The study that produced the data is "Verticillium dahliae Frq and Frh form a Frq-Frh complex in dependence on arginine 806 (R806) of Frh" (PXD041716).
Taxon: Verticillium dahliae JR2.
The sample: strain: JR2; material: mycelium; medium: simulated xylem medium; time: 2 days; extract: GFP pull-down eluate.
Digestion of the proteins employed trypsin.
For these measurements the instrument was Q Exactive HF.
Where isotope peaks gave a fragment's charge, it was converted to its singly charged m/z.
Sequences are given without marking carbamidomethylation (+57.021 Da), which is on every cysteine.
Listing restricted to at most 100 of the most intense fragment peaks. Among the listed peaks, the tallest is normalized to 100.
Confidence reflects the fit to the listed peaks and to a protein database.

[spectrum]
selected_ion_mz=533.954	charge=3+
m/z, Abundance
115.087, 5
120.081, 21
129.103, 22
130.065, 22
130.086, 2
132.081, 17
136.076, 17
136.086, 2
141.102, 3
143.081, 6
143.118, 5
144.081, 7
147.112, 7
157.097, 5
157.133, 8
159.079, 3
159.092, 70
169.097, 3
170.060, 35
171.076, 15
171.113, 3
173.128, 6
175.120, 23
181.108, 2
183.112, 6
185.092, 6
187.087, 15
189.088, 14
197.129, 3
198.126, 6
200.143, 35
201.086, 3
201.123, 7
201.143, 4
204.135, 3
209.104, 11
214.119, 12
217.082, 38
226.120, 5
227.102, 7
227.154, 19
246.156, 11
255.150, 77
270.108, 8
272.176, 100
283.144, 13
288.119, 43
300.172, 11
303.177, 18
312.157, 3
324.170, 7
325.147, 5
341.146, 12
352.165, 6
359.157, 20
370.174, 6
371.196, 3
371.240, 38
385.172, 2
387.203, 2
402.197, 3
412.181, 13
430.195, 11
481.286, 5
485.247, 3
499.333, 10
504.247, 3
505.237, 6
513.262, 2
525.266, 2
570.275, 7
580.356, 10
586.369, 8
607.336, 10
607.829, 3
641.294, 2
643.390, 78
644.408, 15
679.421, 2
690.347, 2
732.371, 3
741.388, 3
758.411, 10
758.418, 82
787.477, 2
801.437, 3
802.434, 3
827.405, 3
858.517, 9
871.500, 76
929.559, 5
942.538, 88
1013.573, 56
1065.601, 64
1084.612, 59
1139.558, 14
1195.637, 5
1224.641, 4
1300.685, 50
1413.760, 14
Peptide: WLSEAAALDGSKPVR (prob. 99%)
Theoretical neutral mass: 1598.8417 Da
Explained intensity: 59%
Bond coverage: 13 of 14
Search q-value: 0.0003
Protein: Glucose-6-phosphate 1-epimerase (BJF96_g875, A0A2J8CG82)
Protein's organism: Verticillium dahliae
Termini: one end was not made by the enzyme
Residues whose order the peaks leave open: P13-V14
Peak assignments:
| m/z | ion |
|---|---|
| 115.087 | internal AA-CO |
| 143.081 | internal AA |
| 159.092 | Imm-W |
| 173.128 | internal LS-CO |
| 175.120 | y1 |
| 183.112 | internal LS-H2O |
| 189.088 | internal SE-CO |
| 197.129 | internal PV |
| 201.086 | internal EA |
| 201.123 | internal LS |
| 214.119 | internal AAA |
| 217.082 | internal SE |
| 270.108 | internal SEA-H2O |
| 272.176 | a2 |
| 288.119 | internal SEA |
| 300.172 | b2 |
| 359.157 | internal SEAA |
| 371.196 | y7-NH3++ |
| 371.240 | y3 |
| 387.203 | b3 |
| 499.333 | y4 |
| 586.369 | y5 |
| 607.336 | y12++ |
| 643.390 | y6 |
| 741.388 | y7-NH3 |
| 758.418 | y7 |
| 871.500 | y8 |
| 942.538 | y9 |
| 1013.573 | y10 |
| 1084.612 | y11 |
| 1195.637 | y12-H2O |
| 1300.685 | y13 |
| 1413.760 | y14 |